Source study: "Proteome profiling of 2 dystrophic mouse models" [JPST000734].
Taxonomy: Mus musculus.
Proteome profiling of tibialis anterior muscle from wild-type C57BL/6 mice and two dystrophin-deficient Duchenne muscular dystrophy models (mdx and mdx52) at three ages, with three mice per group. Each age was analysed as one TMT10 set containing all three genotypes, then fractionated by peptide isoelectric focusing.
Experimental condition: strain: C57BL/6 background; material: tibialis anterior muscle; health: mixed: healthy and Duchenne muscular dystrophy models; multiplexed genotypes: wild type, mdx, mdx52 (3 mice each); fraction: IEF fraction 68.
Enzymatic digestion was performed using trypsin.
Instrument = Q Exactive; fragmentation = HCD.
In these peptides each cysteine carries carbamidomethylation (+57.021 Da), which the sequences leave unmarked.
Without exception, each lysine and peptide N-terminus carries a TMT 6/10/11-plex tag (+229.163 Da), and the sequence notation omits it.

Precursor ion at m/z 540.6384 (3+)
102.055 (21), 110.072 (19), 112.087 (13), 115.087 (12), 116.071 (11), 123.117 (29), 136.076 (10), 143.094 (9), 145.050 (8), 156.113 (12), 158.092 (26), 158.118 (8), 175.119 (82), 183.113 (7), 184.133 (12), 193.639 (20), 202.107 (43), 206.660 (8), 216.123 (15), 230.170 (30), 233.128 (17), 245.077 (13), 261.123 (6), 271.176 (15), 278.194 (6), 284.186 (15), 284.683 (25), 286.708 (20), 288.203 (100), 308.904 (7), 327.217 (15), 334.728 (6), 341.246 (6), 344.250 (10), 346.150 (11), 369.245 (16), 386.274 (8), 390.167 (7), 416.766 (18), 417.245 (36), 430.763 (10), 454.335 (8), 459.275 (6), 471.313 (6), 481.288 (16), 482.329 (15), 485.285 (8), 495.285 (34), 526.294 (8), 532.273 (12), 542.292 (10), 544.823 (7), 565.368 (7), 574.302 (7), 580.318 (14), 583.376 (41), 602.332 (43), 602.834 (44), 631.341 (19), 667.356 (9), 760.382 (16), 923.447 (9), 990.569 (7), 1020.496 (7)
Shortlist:
#1 RLTPYEVDELR, probability 99%
Mods: only the fixed ones
Chemical formula: C69[13C]4H119N18[15N]O22
Precursor mass error: +3.2 ppm
Cleavages seen: 9 of 10
Observed mass: 1618.893 Da
Residues whose order the peaks leave open: L2-T3
Marked peaks:
ion	m/z
immonium E	102.055
immonium R-NH3	112.087
immonium Y	136.076
y1-NH3+	158.092
y1+	175.119
b1++	193.639
intact tag	230.170
int PY-CO	233.128
int DE	245.077
int PY	261.123
y2-NH3+	271.176
y2+	288.203
b1+	386.274
int PYE	390.167
y3+	417.245
b5++	430.763
b2-NH3+	482.329
b6++	495.285
y4+	532.273
b7++	544.823
b3-NH3+	583.376
b8++	602.332
b8++ iso1	602.834
y5+	631.341
y6+	760.382
y7+	923.447
y8+	1020.496